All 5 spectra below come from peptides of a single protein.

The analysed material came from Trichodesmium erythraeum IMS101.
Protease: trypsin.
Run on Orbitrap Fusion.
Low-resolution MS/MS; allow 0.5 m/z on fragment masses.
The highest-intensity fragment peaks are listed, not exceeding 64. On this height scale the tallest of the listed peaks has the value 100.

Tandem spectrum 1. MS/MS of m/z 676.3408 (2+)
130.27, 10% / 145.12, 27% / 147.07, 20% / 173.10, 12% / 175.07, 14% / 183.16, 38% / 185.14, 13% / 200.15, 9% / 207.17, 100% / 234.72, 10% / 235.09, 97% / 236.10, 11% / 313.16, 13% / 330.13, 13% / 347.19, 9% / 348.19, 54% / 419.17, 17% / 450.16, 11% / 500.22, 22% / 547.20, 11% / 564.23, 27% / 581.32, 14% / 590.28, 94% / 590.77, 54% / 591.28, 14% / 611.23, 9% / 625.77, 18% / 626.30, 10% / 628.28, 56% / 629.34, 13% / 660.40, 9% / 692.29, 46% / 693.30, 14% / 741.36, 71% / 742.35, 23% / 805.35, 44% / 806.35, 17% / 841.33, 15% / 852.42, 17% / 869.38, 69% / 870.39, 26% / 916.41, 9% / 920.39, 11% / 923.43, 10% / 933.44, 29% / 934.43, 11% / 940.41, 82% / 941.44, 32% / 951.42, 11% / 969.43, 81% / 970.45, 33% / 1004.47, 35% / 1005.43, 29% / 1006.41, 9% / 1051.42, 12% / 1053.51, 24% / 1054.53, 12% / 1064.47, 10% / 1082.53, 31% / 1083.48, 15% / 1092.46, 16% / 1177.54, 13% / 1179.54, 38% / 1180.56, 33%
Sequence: SFLAQLQNQM[Oxidation]R
Conf.: 99%
Labelled peaks:
* 175.07 = y1
* 450.16 = y3
* 564.23 = y4
* 692.29 = y5
* 805.35 = y6
* 933.44 = y7
* 1004.47 = y8
* 235.09 = b2
* 348.19 = b3
* 419.17 = b4
* 660.40 = b6
* 1177.54 = b10
* 916.41 = y7-17
* 330.13 = b3-18
* 207.17 = a2
* 547.20 = b5 or y4-17
* 693.30 = y5 13C
* 806.35 = y6 13C
* 934.43 = y7 13C

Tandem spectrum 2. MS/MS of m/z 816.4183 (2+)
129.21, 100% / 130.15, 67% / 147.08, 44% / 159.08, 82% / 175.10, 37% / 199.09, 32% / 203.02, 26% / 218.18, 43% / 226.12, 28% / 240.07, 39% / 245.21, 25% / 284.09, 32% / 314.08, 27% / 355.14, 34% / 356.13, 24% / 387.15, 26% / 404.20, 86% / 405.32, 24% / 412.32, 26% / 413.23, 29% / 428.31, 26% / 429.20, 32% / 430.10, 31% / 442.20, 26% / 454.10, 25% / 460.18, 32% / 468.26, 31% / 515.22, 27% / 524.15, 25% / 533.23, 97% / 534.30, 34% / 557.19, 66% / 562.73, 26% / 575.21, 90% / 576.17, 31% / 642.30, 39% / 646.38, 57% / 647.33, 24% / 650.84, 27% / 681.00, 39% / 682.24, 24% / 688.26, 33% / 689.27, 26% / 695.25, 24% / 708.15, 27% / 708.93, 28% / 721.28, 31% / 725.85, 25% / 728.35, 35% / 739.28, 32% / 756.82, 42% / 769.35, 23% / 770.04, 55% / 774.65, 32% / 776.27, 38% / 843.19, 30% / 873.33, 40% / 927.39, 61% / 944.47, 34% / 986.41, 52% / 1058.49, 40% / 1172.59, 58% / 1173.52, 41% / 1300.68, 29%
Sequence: DSEKDLQGIIEWAK
Conf.: 99%
Labelled peaks:
* 147.08 = y1
* 218.18 = y2
* 404.20 = y3
* 533.23 = y4
* 646.38 = y5
* 944.47 = y8
* 1172.59 = y10
* 1300.68 = y11
* 650.84 = y11(2+)
* 203.02 = b2
* 460.18 = b4
* 575.21 = b5
* 688.26 = b6
* 873.33 = b8
* 986.41 = b9
* 387.15 = y3-17
* 515.22 = y4-18
* 314.08 = b3-18
* 442.20 = b4-18
* 557.19 = b5-18
* 175.10 = a2
* 159.08 = imm(W)
* 405.32 = y3 13C
* 534.30 = y4 13C
* 576.17 = b5 13C
* 647.33 = y5 13C
* 1173.52 = y10 13C

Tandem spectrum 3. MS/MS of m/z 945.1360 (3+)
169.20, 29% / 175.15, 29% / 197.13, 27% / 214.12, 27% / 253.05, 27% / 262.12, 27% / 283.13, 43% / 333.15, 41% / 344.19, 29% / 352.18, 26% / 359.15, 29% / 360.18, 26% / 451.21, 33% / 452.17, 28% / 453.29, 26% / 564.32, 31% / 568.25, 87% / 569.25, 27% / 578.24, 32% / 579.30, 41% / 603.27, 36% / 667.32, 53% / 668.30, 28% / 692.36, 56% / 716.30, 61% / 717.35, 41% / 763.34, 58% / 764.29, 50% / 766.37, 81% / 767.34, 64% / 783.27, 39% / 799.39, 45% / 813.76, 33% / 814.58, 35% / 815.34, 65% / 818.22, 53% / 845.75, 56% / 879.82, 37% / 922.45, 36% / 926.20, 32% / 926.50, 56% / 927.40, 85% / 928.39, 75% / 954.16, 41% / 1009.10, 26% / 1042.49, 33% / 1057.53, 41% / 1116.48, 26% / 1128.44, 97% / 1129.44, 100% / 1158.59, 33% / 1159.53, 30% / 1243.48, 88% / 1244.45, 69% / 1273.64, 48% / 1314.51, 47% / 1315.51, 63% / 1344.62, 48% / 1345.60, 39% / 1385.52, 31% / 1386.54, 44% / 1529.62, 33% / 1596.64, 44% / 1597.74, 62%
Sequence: TTIHDVVKPVFPNAADSDYANFQQR
Conf.: 99%
Labelled peaks:
* 175.15 = y1
* 578.24 = y4
* 692.36 = y5
* 763.34 = y6
* 926.50 = y7
* 1128.44 = y9
* 1243.48 = y10
* 1314.51 = y11
* 1385.52 = y12
* 1596.64 = y14
* 568.25 = b5
* 667.32 = b6
* 766.37 = b7
* 569.25 = b5 13C
* 668.30 = b6 13C
* 1244.45 = y10 13C

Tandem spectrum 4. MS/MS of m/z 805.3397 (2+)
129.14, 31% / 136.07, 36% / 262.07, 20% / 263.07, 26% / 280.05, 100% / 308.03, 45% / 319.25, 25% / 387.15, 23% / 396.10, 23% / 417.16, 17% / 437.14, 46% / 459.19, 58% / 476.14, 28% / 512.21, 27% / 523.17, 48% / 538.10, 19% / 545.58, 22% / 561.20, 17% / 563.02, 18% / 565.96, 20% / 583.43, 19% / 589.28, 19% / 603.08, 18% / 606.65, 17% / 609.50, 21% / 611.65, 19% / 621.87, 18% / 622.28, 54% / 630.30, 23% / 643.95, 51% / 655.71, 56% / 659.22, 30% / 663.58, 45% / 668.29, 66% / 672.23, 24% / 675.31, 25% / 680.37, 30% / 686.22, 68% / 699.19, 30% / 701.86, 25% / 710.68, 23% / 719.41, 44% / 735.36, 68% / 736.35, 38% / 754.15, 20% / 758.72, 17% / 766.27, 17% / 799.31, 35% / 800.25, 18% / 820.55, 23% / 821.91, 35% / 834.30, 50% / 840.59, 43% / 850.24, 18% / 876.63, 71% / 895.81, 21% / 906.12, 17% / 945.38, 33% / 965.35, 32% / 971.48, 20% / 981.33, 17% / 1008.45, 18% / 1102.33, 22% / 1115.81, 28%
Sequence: C[Carbamidomethyl]FEM[Oxidation]QVLYGM[Oxidation]GDK
Conf.: 99%
Labelled peaks:
* 262.07 = y2
* 319.25 = y3
* 523.17 = y5
* 686.22 = y6
* 799.31 = y7
* 308.03 = b2
* 437.14 = b3
* 129.14 = y1-18
* 1008.45 = y9-18
* 280.05 = a2
* 136.07 = imm(Y)
* 800.25 = y7 13C

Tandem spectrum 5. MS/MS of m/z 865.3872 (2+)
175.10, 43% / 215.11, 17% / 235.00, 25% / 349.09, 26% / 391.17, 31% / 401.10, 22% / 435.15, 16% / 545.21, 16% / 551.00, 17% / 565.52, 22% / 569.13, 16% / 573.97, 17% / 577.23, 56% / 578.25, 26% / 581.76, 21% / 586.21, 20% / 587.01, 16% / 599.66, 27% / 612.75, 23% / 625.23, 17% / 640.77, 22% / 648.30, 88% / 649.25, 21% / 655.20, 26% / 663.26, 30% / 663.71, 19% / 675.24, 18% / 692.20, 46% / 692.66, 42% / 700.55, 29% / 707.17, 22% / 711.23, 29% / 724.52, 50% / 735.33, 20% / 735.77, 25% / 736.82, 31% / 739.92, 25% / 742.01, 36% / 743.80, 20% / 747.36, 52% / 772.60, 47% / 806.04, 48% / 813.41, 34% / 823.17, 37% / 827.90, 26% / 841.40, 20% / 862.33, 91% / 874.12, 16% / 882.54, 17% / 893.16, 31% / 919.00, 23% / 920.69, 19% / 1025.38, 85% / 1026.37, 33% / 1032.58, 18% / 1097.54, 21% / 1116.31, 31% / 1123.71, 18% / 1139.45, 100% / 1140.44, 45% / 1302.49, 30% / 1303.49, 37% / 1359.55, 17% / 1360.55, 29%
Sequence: LEQGYNYDVAGETDR
Conf.: 99%
Labelled peaks:
* 175.10 = y1
* 391.17 = y3
* 577.23 = y5
* 648.30 = y6
* 747.36 = y7
* 862.33 = y8
* 1025.38 = y9
* 1139.45 = y10
* 1302.49 = y11
* 1359.55 = y12
* 735.33 = y13-18(2+)
* 215.11 = a2
* 578.25 = y5 13C
* 649.25 = y6 13C
* 1026.37 = y9 13C
* 1140.44 = y10 13C

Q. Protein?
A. L-glutamate gamma-semialdehyde dehydrogenase (Tery_3446, Q10YY5).

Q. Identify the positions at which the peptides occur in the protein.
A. SFLAQLQNQMR (31-41), DSEKDLQGIIEWAK (288-301), CFEMQVLYGMGDK (386-398), TTIHDVVKPVFPNAADSDYANFQQR (462-486), LEQGYNYDVAGETDR (618-632).

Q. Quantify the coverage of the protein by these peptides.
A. 8%, that is 78 of 993 residues.